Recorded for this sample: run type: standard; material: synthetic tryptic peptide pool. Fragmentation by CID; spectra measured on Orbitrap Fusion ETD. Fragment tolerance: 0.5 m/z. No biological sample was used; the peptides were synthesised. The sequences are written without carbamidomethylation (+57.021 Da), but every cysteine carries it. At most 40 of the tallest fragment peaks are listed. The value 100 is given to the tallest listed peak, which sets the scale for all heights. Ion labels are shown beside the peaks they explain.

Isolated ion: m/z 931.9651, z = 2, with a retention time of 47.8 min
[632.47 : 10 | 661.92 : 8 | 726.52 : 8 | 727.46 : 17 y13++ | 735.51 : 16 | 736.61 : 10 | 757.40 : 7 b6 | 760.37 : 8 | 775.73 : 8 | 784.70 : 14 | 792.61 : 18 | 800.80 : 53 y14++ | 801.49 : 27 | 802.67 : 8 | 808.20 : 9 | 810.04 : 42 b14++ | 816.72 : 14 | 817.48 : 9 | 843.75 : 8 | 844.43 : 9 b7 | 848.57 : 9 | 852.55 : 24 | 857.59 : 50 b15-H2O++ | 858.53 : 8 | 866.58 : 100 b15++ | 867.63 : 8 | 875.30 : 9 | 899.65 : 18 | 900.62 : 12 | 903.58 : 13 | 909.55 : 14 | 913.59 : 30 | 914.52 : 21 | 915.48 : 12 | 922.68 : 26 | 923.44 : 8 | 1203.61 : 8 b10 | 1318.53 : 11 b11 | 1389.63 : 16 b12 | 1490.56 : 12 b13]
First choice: VYFPHLSACQDATQLL (0.90)
PTMs: only the fixed ones | Theoretical neutral mass: 1861.9033 Da | Precursor mass error: +6.6 ppm | Backbone bonds with an ion: 10 of 15 | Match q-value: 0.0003 | Observed mass: 1861.916 Da | Residues the ladder does not order: V1-Y2, P4-L6, A8-Q10